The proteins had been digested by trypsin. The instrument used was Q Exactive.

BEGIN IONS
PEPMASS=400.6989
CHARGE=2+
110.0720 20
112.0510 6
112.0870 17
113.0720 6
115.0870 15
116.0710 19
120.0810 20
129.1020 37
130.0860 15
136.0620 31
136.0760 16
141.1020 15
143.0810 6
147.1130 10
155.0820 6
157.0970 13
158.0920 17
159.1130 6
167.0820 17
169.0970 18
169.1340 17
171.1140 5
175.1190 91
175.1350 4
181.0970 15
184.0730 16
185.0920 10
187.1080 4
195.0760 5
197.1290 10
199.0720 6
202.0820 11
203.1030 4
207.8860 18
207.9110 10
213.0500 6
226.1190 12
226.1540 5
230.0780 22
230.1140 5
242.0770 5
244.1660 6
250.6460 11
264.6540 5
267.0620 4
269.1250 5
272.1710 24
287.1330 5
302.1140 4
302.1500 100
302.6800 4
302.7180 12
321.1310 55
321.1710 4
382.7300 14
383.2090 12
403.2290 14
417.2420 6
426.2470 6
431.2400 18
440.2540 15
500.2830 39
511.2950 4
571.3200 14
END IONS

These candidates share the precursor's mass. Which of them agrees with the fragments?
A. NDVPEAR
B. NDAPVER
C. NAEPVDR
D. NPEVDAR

The answer is B.

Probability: 98%
Fragment matches:
imm(R-NH3): 112.0870
y1-NH3: 158.0920
y1: 175.1190
a2: 202.0820
b2-NH3: 213.0500
b2: 230.0780
y4 2+: 250.6460
y2-NH3: 287.1330
y3: 403.2290
y4: 500.2830
y5: 571.3200